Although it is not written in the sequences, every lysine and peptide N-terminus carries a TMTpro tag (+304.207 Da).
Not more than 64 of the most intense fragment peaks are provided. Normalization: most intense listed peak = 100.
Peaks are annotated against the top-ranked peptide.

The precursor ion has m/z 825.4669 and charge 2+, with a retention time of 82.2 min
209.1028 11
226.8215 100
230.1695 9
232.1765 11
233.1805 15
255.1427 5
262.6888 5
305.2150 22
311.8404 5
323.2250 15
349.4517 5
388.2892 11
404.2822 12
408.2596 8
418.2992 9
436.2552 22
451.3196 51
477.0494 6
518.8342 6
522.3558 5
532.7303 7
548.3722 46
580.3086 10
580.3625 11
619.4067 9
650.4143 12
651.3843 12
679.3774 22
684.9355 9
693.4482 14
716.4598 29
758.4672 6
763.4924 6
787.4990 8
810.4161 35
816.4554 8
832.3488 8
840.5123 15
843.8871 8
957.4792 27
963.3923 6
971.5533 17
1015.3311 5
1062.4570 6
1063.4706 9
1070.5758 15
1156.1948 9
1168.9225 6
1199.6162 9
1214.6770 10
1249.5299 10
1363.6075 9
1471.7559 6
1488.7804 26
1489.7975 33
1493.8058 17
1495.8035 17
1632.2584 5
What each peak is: 451.32 -> y1; 580.36 -> y2; 693.45 -> y3; 840.51 -> y4; 971.55 -> y5; 1214.68 -> y8; 436.26 -> b1; 580.31 -> b3; 679.38 -> b4; 810.42 -> b5; 957.48 -> b6; 1070.58 -> b7; 1199.62 -> b8; 408.26 -> a1; 651.38 -> a4; 816.46 -> precursor-H2O++; 305.22 -> cleaved tag
Best hit: MSGVMFLEK - almost certain
Modifications: only the fixed ones
Mass error: +0.9 ppm
Share of listed intensity explained: 36%
Bonds covered: 7 of 8
Order not fixed by the main ion series: S2-G3

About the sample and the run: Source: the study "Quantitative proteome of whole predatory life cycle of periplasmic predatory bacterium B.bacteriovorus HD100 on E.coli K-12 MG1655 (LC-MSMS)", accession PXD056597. Organism of origin: Bdellovibrio bacteriovorus HD100. Conditions of this sample: strain: HD100 and K-12 MG1655; material: cell pellet; genotype: wild type; medium: Ca/HEPES buffer. Digested with trypsin. For these measurements the instrument was Orbitrap Fusion Lumos.